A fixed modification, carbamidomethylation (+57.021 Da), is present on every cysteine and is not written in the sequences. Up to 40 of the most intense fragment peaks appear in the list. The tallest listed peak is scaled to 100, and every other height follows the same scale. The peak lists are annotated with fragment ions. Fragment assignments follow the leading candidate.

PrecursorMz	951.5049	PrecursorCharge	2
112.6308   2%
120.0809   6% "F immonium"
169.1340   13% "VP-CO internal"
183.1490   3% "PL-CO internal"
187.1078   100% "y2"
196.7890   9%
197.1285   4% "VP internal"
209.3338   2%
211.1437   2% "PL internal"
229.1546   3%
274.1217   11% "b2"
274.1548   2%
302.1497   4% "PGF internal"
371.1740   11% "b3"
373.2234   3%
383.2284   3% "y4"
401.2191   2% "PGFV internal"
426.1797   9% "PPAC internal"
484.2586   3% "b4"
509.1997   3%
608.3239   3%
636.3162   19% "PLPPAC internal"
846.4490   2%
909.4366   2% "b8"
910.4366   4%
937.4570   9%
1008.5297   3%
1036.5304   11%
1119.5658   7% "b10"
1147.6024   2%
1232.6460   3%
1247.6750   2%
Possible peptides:
* LCPLPPACPLPGFVPVPA: 90%
Error: +0.5 ppm | From protein: Mucin-5AC (MUC5AC, P98088) | Residues: 5314-5331 | Peptide ends: one end was not made by the enzyme

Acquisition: Organism of origin: Homo sapiens. Protease for the digest: trypsin. Acquisition was done on Q Exactive HF.